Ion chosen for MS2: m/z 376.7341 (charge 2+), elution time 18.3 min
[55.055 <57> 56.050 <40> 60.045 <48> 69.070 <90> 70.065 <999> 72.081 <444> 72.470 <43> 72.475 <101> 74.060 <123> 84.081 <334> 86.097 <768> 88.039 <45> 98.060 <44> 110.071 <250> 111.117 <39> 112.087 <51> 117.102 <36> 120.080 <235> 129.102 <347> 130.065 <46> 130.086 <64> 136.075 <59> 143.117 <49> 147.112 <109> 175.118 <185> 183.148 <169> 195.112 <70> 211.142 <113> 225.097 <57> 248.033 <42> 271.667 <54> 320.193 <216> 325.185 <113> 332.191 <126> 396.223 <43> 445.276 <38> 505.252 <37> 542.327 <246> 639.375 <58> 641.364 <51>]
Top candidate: LPPLNAK
P(correct): 0.99
Lower-ranked matches: none close
Modified residues: none
Molecular formula: C35H61N9O9
Explained intensity: 64%
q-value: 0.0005
Stretches of unproven order: N5-A6
Interpreted peaks:
- imm. P, 70.065
- imm. L/I, 86.097
- y(1)-H2O, 129.102
- imm. K-NH3, 84.081
- y(5), 542.327
- y(6)^2+, 320.193
- a(2), 183.148
- y(3), 332.191
- b(2), 211.142
- internal-PLN, 325.185
- y(1), 147.112
- internal-PP, 195.112
- y(1)-NH3, 130.086
- y(6), 639.375
- y(5)^2+, 271.667
- internal-PLNA, 396.223
- y(4), 445.276

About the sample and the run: In terms of species, the sample is from Nitrospira moscoviensis. Sample details: run type: fraction series; strain: M-1; genome: NZ_CP011801.1; material: cells; medium: NOB mineral salts medium with nitrite; setting: membrane bioreactor, steady state; extract: soluble protein fraction, high pH reversed-phase fractionated; fraction: high pH fraction 4. For digestion, trypsin was used. The mass spectrometer used for acquisition was Q Exactive.